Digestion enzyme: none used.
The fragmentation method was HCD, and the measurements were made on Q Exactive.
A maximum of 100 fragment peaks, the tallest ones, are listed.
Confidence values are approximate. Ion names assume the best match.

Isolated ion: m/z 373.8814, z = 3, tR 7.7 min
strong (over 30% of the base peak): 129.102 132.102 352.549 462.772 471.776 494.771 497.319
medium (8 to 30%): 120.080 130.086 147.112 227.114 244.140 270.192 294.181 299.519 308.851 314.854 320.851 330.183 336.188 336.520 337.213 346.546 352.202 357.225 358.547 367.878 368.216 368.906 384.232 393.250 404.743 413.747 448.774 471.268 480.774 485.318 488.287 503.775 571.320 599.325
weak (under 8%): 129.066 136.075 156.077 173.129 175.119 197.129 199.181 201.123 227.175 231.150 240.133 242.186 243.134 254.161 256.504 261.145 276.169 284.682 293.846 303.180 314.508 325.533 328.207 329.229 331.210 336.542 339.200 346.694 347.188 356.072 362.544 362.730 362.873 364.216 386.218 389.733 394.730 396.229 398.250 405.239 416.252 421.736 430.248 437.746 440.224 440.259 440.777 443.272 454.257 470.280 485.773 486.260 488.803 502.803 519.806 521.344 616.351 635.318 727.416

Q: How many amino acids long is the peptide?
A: 9 amino acid residues.

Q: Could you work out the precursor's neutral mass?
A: Using (m/z − 1.00728) × 3, the mass is 1118.622 Da.

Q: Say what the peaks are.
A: 132.102 y1 +L, 261.145 y2 +E, 488.287 y4 +RA, 635.318 y5 +M(ox), 244.140 b2 +SR, 357.225 b3 +L, 485.318 b4 +K, 394.730 b6++ +M(ox)R, 430.248 b7++ +A, 494.771 b8++ +E, 243.134 y2-H2O, 571.320 y5-CH4SO, 227.114 b2-NH3, 386.218 b6-NH3++, 421.736 b7-NH3++, 486.260 b8-NH3++, 329.229 a3, 352.549 precursor-CH4SO+++, 367.878 precursor-H2O+++

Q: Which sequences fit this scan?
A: SRLKM(ox)RAEL, probability 99%

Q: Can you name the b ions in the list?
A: b2, b3, b4, b6, b7 and b8.

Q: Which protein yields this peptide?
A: Cytoplasmic dynein 1 heavy chain 1 (DYNC1H1, Q14204), residues 2506 to 2514.

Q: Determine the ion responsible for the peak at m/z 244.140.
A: That's b2 at m/z 244.140, in other words the first 2 residues (SR), charge 1+.

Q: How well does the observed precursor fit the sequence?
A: The mass error is -0.6 ppm, as the calculated m/z is 373.8816.